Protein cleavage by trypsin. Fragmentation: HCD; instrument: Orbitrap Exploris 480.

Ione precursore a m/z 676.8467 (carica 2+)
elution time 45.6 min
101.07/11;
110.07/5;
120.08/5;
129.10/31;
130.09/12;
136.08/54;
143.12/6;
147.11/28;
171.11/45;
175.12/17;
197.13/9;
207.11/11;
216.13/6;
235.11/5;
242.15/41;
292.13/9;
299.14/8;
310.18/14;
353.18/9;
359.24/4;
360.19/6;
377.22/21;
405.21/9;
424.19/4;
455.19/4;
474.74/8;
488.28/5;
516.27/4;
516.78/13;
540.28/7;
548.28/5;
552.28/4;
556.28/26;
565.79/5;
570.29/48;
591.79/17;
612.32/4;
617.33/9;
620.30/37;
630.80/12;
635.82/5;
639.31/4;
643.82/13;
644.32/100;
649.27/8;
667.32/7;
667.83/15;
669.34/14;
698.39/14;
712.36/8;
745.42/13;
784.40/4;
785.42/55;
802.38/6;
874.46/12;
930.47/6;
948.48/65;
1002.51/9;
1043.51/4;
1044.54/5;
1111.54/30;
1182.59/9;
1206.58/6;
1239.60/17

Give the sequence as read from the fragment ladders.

The precursor m/z of 676.8467 at charge 2+ translates to a neutral mass of 1351.679 Da.

With water plus a proton (19.018) as the starting point, the y ladder from the C-terminus reads:
y1 147.11: +128.09 = K
y2 310.18: +163.07 = Y
y4 570.29: +260.11 = possibly L/I + M(+15.99), or P + Y (order not shown)
y5 698.39: +128.10 = K
y6 785.42: +87.03 = S
y7 948.48: +163.06 = Y
y8 1111.54: +163.06 = Y
y9 1182.59: +71.05 = A
y10 1239.60: +57.01 = G
Remainder from the last y ion to MH+: 113.09 = L/I

From a start of one proton (1.007), the b ions read from the N-terminal end:
b2 171.11: +170.10 = possibly A + V, or G + L/I (order not shown)
b3 242.15: +71.04 = A
b4 405.21: +163.06 = Y
b? 1043.51: +638.30 = unidentified residues
b? 1206.58: +163.07 = Y
Gap from the last b ion to MH+ - H2O: 128.10 = K

Combined: LGAYYSK[260.11]YK. These steps give only the mass of each gap. Leu and Ile weigh the same, so both are written L.

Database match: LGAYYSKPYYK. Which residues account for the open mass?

260.11 = PY (calculated 260.116)
The peptide's calculated mass is 1351.681 Da.

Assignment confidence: firm, 99%
Assigned peaks:
  948.48 y(7)
  785.42 y(6)
  136.08 Imm-Y
  570.29 y(4)
  171.11 b(2)
  242.15 b(3)
  620.30 y(10)++
  129.10 y(1)-H2O
  1111.54 y(8)
  147.11 y(1)
  556.28 y(8)++
  377.22 a(4)
  1239.60 y(10)
  591.79 y(9)++
  698.39 y(5)
  310.18 y(2)
  130.09 y(1)-NH3
  207.11 internal AY-CO
  292.13 internal GAY
  1182.59 y(9)
  405.21 b(4)
  474.74 y(7)++
  930.47 y(7)-H2O
  1206.58 b(10)
  216.13 internal SK
  143.12 a(2)
  235.11 internal AY
  424.19 internal PYY
  552.28 y(4)-H2O
  455.19 internal GAYY
  1043.51 b(9)